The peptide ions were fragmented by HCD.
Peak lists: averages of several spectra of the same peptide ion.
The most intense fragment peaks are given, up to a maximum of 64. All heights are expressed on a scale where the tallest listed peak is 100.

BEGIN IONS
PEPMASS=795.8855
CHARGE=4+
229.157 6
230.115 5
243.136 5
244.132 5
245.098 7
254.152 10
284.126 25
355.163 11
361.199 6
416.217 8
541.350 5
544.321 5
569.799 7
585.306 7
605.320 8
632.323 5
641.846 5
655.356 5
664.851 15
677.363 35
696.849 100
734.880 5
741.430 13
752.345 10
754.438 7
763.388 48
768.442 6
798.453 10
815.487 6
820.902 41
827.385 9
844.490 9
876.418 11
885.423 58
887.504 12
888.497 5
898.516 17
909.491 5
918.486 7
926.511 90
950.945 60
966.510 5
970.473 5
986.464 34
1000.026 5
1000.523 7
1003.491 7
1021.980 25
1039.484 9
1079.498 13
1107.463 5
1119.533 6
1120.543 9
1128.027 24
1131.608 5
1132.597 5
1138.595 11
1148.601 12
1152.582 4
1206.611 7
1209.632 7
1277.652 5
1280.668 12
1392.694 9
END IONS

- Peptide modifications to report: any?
  The answer is no.

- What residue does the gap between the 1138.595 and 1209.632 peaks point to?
  The interval measures 71.037 and matches alanine (A), residue mass 71.037.

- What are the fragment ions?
  * 585.306 = y9^2+
* 641.846 = y10^2+
* 677.363 = y11^2+
* 734.880 = y12^2+
* 763.388 = y13^2+
* 820.902 = y14^2+
* 885.423 = y15^2+
* 950.945 = y16^2+
* 986.464 = y17^2+
* 1021.980 = y18^2+
* 1079.498 = y19^2+
* 1128.027 = y20^2+
* 752.345 = y20^3+
* 970.473 = y26^3+
* 1003.491 = y27^3+
* 541.350 = b5
* 741.430 = b7
* 798.453 = b8
* 926.511 = b9
* 1138.595 = b11
* 569.799 = b11^2+
* 1209.632 = b12
* 605.320 = b12^2+
* 1280.668 = b13
* 1039.484 = y8-NH3
* 876.418 = y15-H2O^2+
* 254.152 = b3-H2O
* 909.491 = b9-NH3
* 632.323 = b13-NH3^2+
* 898.516 = a9
* 284.126 = int. PDA
* 355.163 = int. PDAA

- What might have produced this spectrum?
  {"ATVIRAEGQPDAAMEDGDALIFMNFRADR": "99%"}

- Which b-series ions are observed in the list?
  b5, b7, b8, b9, b11, b12 and b13.

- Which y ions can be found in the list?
  y9, y10, y11, y12, y13, y14, y15, y16, y17, y18, y19, y20, y26 and y27.

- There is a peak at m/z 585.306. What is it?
  The peak at m/z 585.306 belongs to y9^2+, i.e. the last 9 residues (IFMNFRADR), charge 2+.

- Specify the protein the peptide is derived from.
  2,3-bisphosphoglycerate-independent phosphoglycerate mutase (gpmI, P37689), residues 238 to 266.